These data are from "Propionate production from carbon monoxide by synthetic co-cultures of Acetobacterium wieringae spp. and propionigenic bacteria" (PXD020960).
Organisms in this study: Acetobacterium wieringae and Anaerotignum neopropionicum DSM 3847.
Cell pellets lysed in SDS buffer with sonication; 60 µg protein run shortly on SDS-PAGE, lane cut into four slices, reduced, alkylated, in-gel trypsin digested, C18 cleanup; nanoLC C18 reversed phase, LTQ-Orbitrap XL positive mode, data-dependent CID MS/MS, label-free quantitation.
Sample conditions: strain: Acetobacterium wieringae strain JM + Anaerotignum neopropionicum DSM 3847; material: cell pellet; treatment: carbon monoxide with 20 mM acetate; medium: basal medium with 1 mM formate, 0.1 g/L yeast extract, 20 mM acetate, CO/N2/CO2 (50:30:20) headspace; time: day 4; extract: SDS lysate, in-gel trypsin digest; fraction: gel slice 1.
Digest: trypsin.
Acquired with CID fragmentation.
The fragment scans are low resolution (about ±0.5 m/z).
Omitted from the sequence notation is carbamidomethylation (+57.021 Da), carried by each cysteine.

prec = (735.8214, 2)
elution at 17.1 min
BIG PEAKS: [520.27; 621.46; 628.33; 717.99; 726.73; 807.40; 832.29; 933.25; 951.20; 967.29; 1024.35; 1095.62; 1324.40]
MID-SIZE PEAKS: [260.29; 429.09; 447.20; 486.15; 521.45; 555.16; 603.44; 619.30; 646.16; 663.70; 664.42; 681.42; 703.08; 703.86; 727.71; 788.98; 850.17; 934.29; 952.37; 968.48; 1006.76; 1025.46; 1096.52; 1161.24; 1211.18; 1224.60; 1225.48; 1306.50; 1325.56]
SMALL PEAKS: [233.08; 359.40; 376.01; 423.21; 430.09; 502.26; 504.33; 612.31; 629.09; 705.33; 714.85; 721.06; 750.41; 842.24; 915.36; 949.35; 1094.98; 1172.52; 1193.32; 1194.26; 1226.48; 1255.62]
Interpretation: SGACAGCGETPYIK
Conf.: confident
Mass error: +0.2 ppm; Bond coverage: 12 of 13; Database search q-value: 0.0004; Residues the ladder does not order: S1-G2
Peak assignments: {"260.29": "y_2", "376.01": "b_4", "423.21": "y_3", "429.09": "b_5-H2O", "447.20": "b_5", "486.15": "b_6-H2O", "502.26": "y_4-H2O", "520.27": "y_4", "521.45": "y_4 isotope", "619.30": "y_11-H2O(2+)", "621.46": "y_5", "628.33": "y_11(2+)", "646.16": "b_7-H2O", "663.70": "y_12(2+)", "703.08": "b_8-H2O", "721.06": "b_8", "726.73": "precursor-H2O(2+)", "750.41": "y_6", "807.40": "y_7", "832.29": "b_9-H2O", "850.17": "b_9", "933.25": "b_10-H2O", "934.29": "b_10-H2O isotope", "949.35": "y_8-H2O", "951.20": "b_10", "952.37": "b_10 isotope", "967.29": "y_8", "968.48": "y_8 isotope", "1024.35": "y_9", "1025.46": "y_9 isotope", "1095.62": "y_10", "1096.52": "y_10 isotope", "1193.32": "b_12-H2O", "1194.26": "b_12-H2O isotope", "1211.18": "b_12", "1255.62": "y_11", "1306.50": "b_13-H2O", "1324.40": "b_13", "1325.56": "b_13 isotope"}